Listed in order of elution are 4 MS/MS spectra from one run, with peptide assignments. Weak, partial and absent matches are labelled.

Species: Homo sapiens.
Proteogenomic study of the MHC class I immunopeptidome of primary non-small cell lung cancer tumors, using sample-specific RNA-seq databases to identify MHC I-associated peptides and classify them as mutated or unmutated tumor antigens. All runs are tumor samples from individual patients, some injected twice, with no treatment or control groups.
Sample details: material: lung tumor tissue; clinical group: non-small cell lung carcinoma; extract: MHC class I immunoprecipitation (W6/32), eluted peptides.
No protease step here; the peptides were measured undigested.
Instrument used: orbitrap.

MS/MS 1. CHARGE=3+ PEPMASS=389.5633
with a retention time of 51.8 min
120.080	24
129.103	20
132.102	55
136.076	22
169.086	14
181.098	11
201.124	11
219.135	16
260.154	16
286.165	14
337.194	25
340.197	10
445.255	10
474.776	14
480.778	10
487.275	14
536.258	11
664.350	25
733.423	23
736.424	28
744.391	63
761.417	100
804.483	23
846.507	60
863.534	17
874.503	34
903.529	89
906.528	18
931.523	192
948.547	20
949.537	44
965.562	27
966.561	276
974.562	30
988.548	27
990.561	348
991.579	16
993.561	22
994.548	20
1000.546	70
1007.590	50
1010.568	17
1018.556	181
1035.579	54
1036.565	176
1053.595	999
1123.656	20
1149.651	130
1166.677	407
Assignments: none made
Putative peptide: no confident match

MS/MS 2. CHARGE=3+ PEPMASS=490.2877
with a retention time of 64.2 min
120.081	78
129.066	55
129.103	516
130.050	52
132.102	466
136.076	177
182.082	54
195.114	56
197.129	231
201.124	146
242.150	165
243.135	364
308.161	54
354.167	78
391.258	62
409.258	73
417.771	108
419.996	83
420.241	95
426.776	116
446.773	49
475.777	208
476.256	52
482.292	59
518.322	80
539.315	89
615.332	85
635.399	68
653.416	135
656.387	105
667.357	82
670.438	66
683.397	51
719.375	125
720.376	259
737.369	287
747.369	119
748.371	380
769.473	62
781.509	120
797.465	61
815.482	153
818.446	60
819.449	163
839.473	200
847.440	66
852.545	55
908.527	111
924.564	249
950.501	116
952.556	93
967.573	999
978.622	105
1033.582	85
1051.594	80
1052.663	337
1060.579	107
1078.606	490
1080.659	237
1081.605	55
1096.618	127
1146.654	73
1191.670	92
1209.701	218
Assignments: 132.102 y1, 653.416 b6, 781.509 b7, 391.258 b7^2+, 852.545 b8, 426.776 b8^2+, 967.573 b9, 1080.659 b10, 1209.701 b11, 242.150 y2-H2O, 243.135 y2-NH3, 635.399 b6-H2O, 417.771 b8-H2O^2+, 475.777 b9-NH3^2+, 1052.663 a10
Putative peptide: KPRGLTKADIEQL (prob. 0.98)
Elemental formula: C64H113N19O20

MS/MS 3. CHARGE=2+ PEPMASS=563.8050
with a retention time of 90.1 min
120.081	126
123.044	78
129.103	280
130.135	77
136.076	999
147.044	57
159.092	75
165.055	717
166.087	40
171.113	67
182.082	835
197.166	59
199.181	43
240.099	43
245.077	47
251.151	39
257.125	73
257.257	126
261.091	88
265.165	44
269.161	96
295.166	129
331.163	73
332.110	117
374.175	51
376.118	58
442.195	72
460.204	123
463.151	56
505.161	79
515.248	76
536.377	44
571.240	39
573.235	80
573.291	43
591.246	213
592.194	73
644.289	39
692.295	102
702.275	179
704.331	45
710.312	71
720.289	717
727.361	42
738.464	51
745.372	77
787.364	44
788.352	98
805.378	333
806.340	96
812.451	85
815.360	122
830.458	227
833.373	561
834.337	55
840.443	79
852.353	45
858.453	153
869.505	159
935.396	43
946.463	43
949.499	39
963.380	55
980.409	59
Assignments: 269.161 y2, 738.464 y6, 869.505 y7, 745.372 b6, 858.453 b7, 251.151 y2-H2O, 240.099 b2-H2O, 727.361 b6-H2O, 840.443 b7-H2O, 830.458 a7
Putative peptide: EQMLRSLHL (prob. 0.80)

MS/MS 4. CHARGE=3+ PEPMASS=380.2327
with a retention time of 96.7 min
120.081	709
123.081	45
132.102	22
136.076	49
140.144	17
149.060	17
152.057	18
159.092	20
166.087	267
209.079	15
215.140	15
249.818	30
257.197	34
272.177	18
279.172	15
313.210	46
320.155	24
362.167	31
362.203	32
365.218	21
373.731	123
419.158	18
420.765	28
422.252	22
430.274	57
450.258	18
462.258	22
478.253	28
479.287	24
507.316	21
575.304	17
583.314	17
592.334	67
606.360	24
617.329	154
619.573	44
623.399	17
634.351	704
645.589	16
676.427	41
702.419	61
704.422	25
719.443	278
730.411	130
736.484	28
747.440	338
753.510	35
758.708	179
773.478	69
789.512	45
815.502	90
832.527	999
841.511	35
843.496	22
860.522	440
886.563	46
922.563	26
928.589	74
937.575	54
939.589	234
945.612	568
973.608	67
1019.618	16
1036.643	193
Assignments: 166.087 y1, 279.172 y2, 373.731 y6^2+, 843.496 y7, 422.252 y7^2+, 747.440 b7, 860.522 b8, 973.608 b9, 730.411 b7-NH3, 365.218 b7-H2O^2+, 719.443 a7, 832.527 a8, 945.612 a9, 120.081 F immonium
Putative peptide: VPVPKEPIIF (prob. 0.30) or SRPHLIRLF (prob. 0.25)